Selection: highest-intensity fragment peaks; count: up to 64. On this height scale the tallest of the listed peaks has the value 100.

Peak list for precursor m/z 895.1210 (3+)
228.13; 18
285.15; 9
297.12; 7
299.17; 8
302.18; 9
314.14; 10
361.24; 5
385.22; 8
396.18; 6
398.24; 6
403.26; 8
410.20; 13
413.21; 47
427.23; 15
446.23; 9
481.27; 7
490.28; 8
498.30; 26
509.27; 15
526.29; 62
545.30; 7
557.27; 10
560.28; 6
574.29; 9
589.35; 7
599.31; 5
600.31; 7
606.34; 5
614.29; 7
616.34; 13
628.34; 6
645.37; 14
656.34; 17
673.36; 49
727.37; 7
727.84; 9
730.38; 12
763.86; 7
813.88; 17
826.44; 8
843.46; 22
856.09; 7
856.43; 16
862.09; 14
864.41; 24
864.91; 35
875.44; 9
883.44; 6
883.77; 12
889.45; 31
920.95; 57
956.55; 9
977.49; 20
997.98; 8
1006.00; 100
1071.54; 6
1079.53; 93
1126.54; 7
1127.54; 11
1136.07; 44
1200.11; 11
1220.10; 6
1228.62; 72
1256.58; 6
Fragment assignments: {"228.13": "b2", "285.15": "b3", "299.17": "internal GQL", "314.14": "internal QGQ", "361.24": "y3", "385.22": "a4", "396.18": "b4-17", "413.21": "b4", "427.23": "internal QGQL", "446.23": "internal GQLF", "490.28": "y4", "498.30": "a5", "509.27": "b5-17", "526.29": "b5", "589.35": "y5", "645.37": "a6", "656.34": "b6-17", "673.36": "b6", "727.84": "y14^2", "730.38": "b7", "813.88": "y16^2", "826.44": "b8-17", "843.46": "b8", "862.09": "y25^3", "864.41": "y17^2", "864.91": "y17^2 13C", "875.44": "y8", "889.45": "precursor-17^3", "920.95": "y18^2", "956.55": "b9", "977.49": "y19^2", "1006.00": "y20^2", "1079.53": "y21^2", "1126.54": "y11", "1136.07": "y22^2", "1200.11": "y23^2", "1220.10": "y24-17^2", "1228.62": "y24^2"}
Proposed peptides:
1. VQGQLFGILTTAAQEGGHNDGVETIK, probability 0.99
Mods: none | Theoretical neutral mass: 2682.3613 Da | Precursor error: -7.5 ppm | Bonds covered: 16 of 25 | Precursor neutral mass: 2682.341 Da | Stretches of unproven order: T11-A12, A13-E15, G16-H18, N19-G21, T24-K26

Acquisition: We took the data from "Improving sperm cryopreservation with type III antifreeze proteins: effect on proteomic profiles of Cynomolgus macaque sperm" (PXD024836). Sample details: organism: Macaca fascicularis; material: sperm. Digestion: trypsin. MS instrument: timsTOF Pro.